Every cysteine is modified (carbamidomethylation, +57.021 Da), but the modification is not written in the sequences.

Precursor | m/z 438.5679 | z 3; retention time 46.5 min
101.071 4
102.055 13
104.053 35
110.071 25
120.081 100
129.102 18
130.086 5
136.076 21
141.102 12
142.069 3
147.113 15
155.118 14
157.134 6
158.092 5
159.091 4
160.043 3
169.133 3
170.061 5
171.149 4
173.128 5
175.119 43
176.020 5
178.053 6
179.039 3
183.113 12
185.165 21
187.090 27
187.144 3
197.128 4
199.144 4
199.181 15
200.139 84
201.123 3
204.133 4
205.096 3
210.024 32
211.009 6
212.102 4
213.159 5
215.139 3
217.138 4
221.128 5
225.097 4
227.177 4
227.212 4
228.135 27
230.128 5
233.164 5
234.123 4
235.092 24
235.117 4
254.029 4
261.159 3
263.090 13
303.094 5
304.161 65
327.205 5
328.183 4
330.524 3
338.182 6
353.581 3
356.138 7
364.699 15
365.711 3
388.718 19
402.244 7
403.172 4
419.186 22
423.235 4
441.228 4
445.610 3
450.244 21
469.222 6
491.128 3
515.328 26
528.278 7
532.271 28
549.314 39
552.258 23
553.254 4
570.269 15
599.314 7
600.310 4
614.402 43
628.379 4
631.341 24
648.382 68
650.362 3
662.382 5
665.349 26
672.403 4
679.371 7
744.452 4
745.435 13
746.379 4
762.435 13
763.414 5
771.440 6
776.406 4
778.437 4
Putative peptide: MSHITIVLDER
Reliability: 0.99
Modified residues: none
Formula: C56H96N16O18S
Precursor error: +0.7 ppm
Matched intensity: 27%
Precursor neutral mass: 1312.682 Da
Residues whose order the peaks leave open: M1-H3
Identified fragments:
102.055 → imm(E)
104.053 → imm(M)
110.071 → imm(H)
158.092 → y_1-17
175.119 → y_1
235.117 → b_4^2+
304.161 → y_2
338.182 → int. SHI
356.138 → b_3
419.186 → y_3
423.235 → y_7^2+
441.228 → a_4
469.222 → b_4
532.271 → y_4
552.258 → b_5-18
570.269 → b_5
631.341 → y_5
665.349 → b_6-18

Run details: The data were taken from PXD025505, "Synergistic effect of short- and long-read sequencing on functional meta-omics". Sample conditions: organism: human gut metagenome; material: feces; clinical group: healthy; extract: protein fraction from sequential DNA/RNA/protein extraction, in-gel tryptic digest. Proteolytic enzyme: trypsin. The instrument was Q Exactive HF.